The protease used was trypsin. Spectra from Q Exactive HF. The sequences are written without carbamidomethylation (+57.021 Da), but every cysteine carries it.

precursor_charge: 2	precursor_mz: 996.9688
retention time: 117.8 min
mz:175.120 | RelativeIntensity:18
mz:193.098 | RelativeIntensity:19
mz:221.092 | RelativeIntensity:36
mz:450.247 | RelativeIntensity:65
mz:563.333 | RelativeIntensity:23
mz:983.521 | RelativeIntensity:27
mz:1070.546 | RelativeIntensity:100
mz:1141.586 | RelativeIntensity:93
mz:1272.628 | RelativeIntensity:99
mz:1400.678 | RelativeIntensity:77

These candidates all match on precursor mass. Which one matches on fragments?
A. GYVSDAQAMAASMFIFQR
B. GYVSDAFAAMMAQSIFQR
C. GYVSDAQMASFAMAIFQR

Candidate C. Matched b and y fragment ions: 7 for A, 5 for B and 9 for C.

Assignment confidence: 99%
Identified fragments: 175.120 y1 | 450.247 y3 | 563.333 y4 | 983.521 y8 | 1070.546 y9 | 1141.586 y10 | 1272.628 y11 | 1400.678 y12 | 221.092 b2 | 193.098 a2